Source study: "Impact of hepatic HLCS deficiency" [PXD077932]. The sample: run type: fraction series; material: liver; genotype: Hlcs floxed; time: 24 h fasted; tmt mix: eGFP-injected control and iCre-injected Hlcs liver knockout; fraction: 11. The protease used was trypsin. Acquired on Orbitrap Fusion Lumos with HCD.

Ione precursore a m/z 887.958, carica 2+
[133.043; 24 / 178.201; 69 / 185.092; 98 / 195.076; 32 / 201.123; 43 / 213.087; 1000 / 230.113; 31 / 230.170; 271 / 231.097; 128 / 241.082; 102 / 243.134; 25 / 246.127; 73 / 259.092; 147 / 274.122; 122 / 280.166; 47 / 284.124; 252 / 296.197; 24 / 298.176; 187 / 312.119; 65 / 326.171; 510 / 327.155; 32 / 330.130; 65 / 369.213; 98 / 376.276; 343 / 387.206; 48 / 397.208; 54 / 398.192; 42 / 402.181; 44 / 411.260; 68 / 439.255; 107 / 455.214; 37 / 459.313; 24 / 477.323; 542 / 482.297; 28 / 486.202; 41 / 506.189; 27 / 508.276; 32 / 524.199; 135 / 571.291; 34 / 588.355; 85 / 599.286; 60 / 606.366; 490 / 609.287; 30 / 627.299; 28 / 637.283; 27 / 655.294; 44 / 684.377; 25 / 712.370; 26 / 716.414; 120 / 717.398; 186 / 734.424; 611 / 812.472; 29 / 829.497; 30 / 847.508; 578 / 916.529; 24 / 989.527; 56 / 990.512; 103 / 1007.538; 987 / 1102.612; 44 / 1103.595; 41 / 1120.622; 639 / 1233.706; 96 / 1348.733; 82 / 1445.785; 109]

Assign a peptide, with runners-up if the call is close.
  EEAPDILC(+57.02)LQETK(+229.16) (confidence 99%)

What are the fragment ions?
C(cam) immonium	133.043
int PD-CO	185.092
int PD	213.087
cleaved tag	230.170
a2+	231.097
b2-H2O+	241.082
int LC(+57.02)-CO	246.127
b2+	259.092
int LC(+57.02)	274.122
int APD	284.124
b3-H2O+	312.119
int PDI	326.171
b3+	330.130
y1+	376.276
int ILC(+57.02)	387.206
int APDI	397.208
int C(+57.02)LQ	402.181
int PDIL	439.255
y2-H2O+	459.313
y2+	477.323
b5-H2O+	524.199
y3-H2O+	588.355
int PDILC(+57.02)	599.286
y3+	606.366
a6+	627.299
b6-H2O+	637.283
b6+	655.294
int PDILC(+57.02)L	712.370
y4-H2O+	716.414
y4-NH3+	717.398
y4+	734.424
y5-H2O+	829.497
y5+	847.508
y6-H2O+	989.527
y6-NH3+	990.512
y6+	1007.538
y7-H2O+	1102.612
y7-NH3+	1103.595
y7+	1120.622
y8+	1233.706
y9+	1348.733
y10+	1445.785

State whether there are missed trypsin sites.
It has none.

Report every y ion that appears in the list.
y1, y2, y3, y4, y5, y6, y7, y8, y9 and y10.

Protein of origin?
DNA repair nuclease/redox regulator APEX1 (Apex1, P28352), residues 85 to 97.

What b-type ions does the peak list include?
b2, b3 and b6.